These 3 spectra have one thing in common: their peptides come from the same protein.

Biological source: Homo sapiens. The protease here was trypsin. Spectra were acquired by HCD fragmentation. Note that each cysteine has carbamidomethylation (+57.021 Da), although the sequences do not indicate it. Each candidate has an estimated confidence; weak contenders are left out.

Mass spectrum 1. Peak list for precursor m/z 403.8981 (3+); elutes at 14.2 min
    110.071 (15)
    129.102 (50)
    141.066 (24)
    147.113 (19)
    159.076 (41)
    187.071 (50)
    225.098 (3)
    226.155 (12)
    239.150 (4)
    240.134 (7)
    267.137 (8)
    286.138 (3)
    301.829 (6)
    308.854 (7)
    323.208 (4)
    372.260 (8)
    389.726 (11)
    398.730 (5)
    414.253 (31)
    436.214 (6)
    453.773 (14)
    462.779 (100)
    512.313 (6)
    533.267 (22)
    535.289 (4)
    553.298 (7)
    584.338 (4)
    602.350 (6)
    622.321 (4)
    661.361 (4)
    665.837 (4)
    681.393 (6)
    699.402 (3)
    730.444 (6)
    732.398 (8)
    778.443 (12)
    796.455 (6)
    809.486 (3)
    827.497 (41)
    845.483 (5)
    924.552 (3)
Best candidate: GEVPPKETPKK
Confidence: confident, 99%
Peak identities: y1-H2O+ 129.102, y1+ 147.113, a2+ 159.076, b2+ 187.071, PK internal 226.155, b3+ 286.138, y8+++ 308.854, PPK internal 323.208, y3+ 372.260, y7++ 414.253, y8-H2O++ 453.773, y8++ 462.779, y9++ 512.313, PPKET internal 553.298, y5-H2O+ 584.338, y5+ 602.350, PKETPK internal 681.393, y6+ 730.444, y7-H2O+ 809.486, y7+ 827.497, y8+ 924.552

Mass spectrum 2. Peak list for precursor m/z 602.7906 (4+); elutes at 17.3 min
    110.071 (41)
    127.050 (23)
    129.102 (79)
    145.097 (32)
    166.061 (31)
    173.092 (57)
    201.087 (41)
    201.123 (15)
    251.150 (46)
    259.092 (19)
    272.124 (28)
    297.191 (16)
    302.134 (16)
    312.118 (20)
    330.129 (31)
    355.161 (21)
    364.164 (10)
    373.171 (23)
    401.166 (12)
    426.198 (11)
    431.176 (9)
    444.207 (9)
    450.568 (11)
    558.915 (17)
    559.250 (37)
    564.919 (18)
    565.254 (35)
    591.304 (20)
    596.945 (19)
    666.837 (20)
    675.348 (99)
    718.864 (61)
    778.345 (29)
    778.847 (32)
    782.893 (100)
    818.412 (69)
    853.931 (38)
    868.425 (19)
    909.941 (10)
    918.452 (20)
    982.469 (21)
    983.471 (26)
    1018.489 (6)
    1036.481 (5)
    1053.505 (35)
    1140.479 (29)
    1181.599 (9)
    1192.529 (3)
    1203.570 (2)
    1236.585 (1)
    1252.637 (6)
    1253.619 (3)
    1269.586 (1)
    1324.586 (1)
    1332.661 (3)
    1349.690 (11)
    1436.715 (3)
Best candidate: GDVTAEEAAGASPAKANGQENGHVK
Confidence: confident, 99%
Peak identities: immonium H 110.071, y1-H2O+ 129.102, TA-CO internal 145.097, TA internal 173.092, AE internal 201.087, VT internal 201.123, EE internal 259.092, b3+ 272.124, PAK internal 297.191, TAE internal 302.134, AEE-H2O internal 312.118, AEE internal 330.129, b4-H2O+ 355.161, b4+ 373.171, AEEA internal 401.166, b5-H2O+ 426.198, TAEE internal 431.176, b5+ 444.207, y13+++ 450.568, y11++ 591.304, y13-NH3++ 666.837, y13++ 675.348, y14++ 718.864, y16++ 782.893, y17++ 818.412, y18++ 853.931, y8+ 868.425, y19-NH3++ 909.941, y19++ 918.452, y9+ 982.469, y9+ isotope 983.471, y21++ 1018.489, y10-NH3+ 1036.481, y10+ 1053.505, y11+ 1181.599, y12+ 1252.637, y13-NH3+ 1332.661, y13+ 1349.690, y14+ 1436.715

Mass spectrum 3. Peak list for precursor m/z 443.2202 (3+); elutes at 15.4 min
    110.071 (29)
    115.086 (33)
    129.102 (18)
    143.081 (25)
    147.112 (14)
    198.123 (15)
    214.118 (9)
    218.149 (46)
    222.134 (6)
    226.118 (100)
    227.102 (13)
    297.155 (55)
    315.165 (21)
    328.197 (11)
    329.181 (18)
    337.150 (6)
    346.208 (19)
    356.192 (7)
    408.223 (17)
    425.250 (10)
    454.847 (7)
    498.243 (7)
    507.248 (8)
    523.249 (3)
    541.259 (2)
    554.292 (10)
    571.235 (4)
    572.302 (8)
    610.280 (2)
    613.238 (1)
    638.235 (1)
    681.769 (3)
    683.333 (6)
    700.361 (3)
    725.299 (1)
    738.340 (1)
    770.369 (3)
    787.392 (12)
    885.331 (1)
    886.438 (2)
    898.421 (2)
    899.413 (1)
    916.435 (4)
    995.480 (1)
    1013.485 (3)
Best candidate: AAATPESQEPQAK
Confidence: confident, 99%
Peak identities: a2+ 115.086, y1-H2O+ 129.102, b2+ 143.081, y1+ 147.112, PQ-CO internal 198.123, b3+ 214.118, y2+ 218.149, y4++ 222.134, PQ internal 226.118, PE internal 227.102, b4-H2O+ 297.155, b4+ 315.165, y3-H2O+ 328.197, y3-NH3+ 329.181, y3+ 346.208, y4-H2O+ 425.250, y9-H2O++ 498.243, y9++ 507.248, b6-H2O+ 523.249, b6+ 541.259, y5-H2O+ 554.292, PESQE internal 571.235, y5+ 572.302, b7-H2O+ 610.280, y6-NH3+ 683.333, y6+ 700.361, b8-H2O+ 738.340, y7-NH3+ 770.369, y7+ 787.392, y8-H2O+ 898.421, y8-NH3+ 899.413, y8+ 916.435, y9-H2O+ 995.480, y9+ 1013.485

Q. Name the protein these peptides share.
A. MARCKS-related protein (MARCKSL1, P49006).

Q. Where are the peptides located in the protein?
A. GDVTAEEAAGASPAKANGQENGHVK (11-35), GEVPPKETPKK (78-88), AAATPESQEPQAK (145-157).

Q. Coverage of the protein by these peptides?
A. covered=49; length=195 residues; coverage=25%